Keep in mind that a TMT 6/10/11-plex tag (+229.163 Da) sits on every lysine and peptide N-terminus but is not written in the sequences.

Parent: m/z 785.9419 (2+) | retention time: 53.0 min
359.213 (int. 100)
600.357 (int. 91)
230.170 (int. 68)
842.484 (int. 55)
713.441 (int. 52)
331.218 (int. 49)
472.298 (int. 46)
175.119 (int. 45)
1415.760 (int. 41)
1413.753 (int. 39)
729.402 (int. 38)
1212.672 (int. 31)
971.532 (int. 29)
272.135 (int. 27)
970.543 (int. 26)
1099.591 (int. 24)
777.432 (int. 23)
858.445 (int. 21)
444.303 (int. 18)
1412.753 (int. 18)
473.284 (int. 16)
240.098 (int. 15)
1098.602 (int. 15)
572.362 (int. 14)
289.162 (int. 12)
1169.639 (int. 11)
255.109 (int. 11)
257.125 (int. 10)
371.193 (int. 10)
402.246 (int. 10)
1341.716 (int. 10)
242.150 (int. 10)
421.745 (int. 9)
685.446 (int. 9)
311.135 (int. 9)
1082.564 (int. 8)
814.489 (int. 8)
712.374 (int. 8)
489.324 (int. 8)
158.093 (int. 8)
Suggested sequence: ELQLEQQALNR, probability 99%
Monoisotopic mass: 1569.8678 Da; Backbone bonds with an ion: 10 of 10; Species: Drosophila melanogaster; Neutral mass: 1569.869 Da; Stretches of unproven order: none
What each peak is:
y1-NH3	158.093
y1	175.119
intact tag	230.170
internal LQ	242.150
internal QQ	257.125
y2-NH3	272.135
y2	289.162
a1	331.218
b1	359.213
internal QLE	371.193
y3	402.246
a2	444.303
b2	472.298
y4	473.284
a3	572.362
b3	600.357
a4	685.446
y6-NH3	712.374
b4	713.441
y6	729.402
parent-NH3++	777.432
a5	814.489
b5	842.484
y7	858.445
b6	970.543
y8	971.532
y9-NH3	1082.564
b7	1098.602
y9	1099.591
b8	1169.639
y10	1212.672

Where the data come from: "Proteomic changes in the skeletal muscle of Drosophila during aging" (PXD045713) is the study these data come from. The specimen is from Drosophila melanogaster. Experimental condition: run type: fraction series; strain: w1118; material: thorax (skeletal muscle), male; mixed conditions: age 1 week and 8 weeks; fraction: 8. Digestion enzyme: trypsin. Fragment spectra were generated by HCD and measured on Orbitrap Fusion.